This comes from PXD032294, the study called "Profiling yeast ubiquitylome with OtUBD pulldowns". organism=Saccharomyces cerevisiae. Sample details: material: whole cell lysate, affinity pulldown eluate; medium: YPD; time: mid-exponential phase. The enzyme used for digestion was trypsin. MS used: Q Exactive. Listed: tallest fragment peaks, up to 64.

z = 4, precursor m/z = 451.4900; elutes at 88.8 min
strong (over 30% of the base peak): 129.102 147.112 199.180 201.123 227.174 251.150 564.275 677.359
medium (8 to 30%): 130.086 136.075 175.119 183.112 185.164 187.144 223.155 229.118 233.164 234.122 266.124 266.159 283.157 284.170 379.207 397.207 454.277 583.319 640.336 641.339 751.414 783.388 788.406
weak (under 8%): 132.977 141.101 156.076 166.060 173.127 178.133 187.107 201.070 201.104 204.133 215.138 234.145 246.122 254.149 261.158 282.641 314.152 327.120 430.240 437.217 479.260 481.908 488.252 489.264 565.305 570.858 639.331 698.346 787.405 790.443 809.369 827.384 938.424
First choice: DLLHQLKQEDEGLHK (prob. 99%)
PTMs: none
Molecular formula: C78H127N23O26
Theoretical neutral mass: 1801.9323 Da
Cleavages seen: 8 of 14
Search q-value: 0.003
Protein: Pre-tRNA-processing protein PTA1 (PTA1, Q01329)
Protein's organism: Saccharomyces cerevisiae
Order not fixed by the main ion series: D1-L2, L3-H4, Q5-Q8, G12-L13
Matched peaks:
129.102,y1-18
130.086,y1-17
147.112,y1
201.123,a2
229.118,b2
266.159,y2-18
283.157,y5-18^2
284.170,y2
379.207,internal LHQ
454.277,y4
479.260,b4
565.305,y5-18
583.319,y5
698.346,y6
827.384,y7
938.424,y8-17